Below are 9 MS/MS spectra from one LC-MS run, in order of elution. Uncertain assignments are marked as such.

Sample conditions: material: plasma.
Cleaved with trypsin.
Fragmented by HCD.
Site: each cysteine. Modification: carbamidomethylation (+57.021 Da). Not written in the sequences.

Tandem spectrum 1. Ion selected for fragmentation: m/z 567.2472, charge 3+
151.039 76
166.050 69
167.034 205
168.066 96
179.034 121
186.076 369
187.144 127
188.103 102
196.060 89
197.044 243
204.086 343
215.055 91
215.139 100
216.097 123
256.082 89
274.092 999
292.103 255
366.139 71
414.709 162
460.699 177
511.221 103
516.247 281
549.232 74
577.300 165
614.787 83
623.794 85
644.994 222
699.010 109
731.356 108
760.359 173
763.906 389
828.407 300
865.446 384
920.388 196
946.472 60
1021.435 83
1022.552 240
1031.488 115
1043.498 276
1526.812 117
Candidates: unassigned

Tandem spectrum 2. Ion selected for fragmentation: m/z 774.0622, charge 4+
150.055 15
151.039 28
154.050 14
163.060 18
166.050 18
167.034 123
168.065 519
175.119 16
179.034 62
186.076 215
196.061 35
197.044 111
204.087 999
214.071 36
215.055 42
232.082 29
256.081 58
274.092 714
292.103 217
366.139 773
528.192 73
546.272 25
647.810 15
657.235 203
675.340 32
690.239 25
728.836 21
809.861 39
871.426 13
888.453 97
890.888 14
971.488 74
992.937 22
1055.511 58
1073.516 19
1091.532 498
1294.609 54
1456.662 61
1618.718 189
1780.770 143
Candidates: {"N(+2204.77)VTAEQAR": "fairly confident"}
Interpreted peaks: 168.065 is ox HexNAc-2H2O, 175.119 is y1, 186.076 is ox HexNAc-H2O, 204.087 is ox HexNAc, 274.092 is ox NeuAc-H2O, 292.103 is ox NeuAc, 366.139 is ox HexHexNAc, 528.192 is ox Hex2HexNAc, 546.272 is Y1^2+, 647.810 is Y2^2+, 657.235 is ox HexHexNAcNeuAc, 675.340 is y6, 728.836 is Y3^2+, 809.861 is Y4^2+, 888.453 is Y0, 890.888 is Y5^2+, 1091.532 is Y1, 1294.609 is Y2, 1456.662 is Y3, 1618.718 is Y4, 1780.770 is Y5

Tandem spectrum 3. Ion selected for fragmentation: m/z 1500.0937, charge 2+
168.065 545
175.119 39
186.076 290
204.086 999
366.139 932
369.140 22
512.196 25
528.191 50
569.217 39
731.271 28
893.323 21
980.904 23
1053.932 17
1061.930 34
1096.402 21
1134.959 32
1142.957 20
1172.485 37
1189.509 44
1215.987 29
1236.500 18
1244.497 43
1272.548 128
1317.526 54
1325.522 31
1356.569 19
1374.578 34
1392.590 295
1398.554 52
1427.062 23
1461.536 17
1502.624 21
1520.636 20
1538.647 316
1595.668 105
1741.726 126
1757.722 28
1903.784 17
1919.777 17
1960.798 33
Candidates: unidentified

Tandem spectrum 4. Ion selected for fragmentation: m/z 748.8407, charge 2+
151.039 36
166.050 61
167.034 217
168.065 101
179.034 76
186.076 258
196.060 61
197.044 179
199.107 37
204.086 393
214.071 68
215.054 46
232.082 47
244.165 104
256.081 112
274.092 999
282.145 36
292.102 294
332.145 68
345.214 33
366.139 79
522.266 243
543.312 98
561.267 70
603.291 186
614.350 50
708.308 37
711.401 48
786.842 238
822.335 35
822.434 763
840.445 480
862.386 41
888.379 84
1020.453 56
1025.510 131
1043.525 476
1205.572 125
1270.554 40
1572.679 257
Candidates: {"EPAPTTPK + O-linked sugar of composition HexNAc1Hex1NeuAc1 (+656.228 Da) (site open)": "fairly confident"}
Interpreted peaks: 168.065 is ox HexNAc-2H2O, 186.076 is ox HexNAc-H2O, 199.107 is a2, 204.086 is ox HexNAc, 244.165 is y2, 274.092 is ox NeuAc-H2O, 292.102 is ox NeuAc, 345.214 is y3, 366.139 is ox HexHexNAc, 522.266 is Y1^2+, 543.312 is y5, 614.350 is y6, 711.401 is y7, 840.445 is Y0, 1043.525 is Y1

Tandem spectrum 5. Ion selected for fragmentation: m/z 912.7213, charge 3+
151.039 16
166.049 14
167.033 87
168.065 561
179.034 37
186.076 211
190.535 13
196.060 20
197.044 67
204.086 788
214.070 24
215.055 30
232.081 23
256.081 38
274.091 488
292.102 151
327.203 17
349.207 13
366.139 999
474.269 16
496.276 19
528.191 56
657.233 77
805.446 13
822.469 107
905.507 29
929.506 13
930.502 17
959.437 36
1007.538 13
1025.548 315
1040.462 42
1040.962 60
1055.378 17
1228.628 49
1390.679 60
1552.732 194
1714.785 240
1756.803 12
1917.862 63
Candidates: {"VLN(+1913.68)FTTK": "fairly confident"}
Interpreted peaks: 168.065 is ox HexNAc-2H2O, 186.076 is ox HexNAc-H2O, 204.086 is ox HexNAc, 274.091 is ox NeuAc-H2O, 292.102 is ox NeuAc, 327.203 is b3, 349.207 is y3, 366.139 is ox HexHexNAc, 474.269 is b4, 496.276 is y4, 528.191 is ox Hex2HexNAc, 657.233 is ox HexHexNAcNeuAc, 822.469 is Y0, 1025.548 is Y1, 1228.628 is Y2, 1390.679 is Y3, 1552.732 is Y4, 1714.785 is Y5

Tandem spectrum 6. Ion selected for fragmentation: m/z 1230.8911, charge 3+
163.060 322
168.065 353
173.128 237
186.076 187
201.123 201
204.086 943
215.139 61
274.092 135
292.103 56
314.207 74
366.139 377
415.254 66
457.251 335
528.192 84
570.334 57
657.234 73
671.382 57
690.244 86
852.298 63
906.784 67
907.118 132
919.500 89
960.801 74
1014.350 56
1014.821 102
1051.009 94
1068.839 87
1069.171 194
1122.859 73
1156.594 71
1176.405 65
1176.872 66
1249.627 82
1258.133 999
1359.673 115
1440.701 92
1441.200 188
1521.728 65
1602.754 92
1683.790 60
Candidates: unknown

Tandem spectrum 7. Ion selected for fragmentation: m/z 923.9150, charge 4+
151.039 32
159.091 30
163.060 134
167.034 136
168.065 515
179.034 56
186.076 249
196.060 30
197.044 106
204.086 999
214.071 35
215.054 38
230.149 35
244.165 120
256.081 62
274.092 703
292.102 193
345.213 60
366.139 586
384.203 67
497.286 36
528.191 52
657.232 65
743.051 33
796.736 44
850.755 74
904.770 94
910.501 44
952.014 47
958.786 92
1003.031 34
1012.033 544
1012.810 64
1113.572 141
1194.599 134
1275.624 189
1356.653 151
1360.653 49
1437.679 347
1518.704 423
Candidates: {"VFHIHN(+1872.65)ESWVLLTPK": "fairly confident"}
Interpreted peaks: 159.091 is immonium W, 168.065 is ox HexNAc-2H2O, 186.076 is ox HexNAc-H2O, 204.086 is ox HexNAc, 244.165 is y2, 274.092 is ox NeuAc-H2O, 292.102 is ox NeuAc, 345.213 is y3, 366.139 is ox HexHexNAc, 384.203 is b3, 497.286 is b4, 528.191 is ox Hex2HexNAc, 657.232 is ox HexHexNAcNeuAc, 796.736 is Y3^3+, 850.755 is Y4^3+, 904.770 is Y5^3+, 910.501 is Y0^2+, 1012.033 is Y1^2+, 1113.572 is Y2^2+, 1194.599 is Y3^2+, 1275.624 is Y4^2+, 1356.653 is Y5^2+

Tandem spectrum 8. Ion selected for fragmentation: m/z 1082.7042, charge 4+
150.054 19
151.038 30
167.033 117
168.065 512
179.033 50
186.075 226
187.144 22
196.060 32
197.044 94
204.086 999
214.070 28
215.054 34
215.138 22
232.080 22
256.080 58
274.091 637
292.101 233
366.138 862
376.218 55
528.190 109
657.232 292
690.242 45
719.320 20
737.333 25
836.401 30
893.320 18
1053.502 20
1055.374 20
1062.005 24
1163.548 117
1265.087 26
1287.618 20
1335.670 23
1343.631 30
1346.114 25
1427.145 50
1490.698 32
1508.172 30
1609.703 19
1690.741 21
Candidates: {"TLYETEVFSTDFSN(+2204.77)ISAAK": "fairly confident"}
Interpreted peaks: 168.065 is ox HexNAc-2H2O, 186.075 is ox HexNAc-H2O, 187.144 is a2, 204.086 is ox HexNAc, 215.138 is b2, 274.091 is ox NeuAc-H2O, 292.101 is ox NeuAc, 366.138 is ox HexHexNAc, 376.218 is y4, 528.190 is ox Hex2HexNAc, 657.232 is ox HexHexNAcNeuAc, 719.320 is b6-H2O, 737.333 is b6, 836.401 is b7, 1062.005 is Y0^2+, 1163.548 is Y1^2+, 1265.087 is Y2^2+, 1287.618 is y12, 1346.114 is Y3^2+, 1427.145 is Y4^2+, 1508.172 is Y5^2+

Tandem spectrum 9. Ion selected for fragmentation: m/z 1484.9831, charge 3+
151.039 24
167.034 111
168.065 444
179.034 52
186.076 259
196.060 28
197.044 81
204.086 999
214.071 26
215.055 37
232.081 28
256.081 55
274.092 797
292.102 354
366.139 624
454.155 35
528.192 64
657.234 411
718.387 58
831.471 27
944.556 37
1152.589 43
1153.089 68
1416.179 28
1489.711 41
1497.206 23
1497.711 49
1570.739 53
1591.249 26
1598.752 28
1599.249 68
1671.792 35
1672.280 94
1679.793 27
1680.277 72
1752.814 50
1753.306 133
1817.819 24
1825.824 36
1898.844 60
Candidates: no reliable match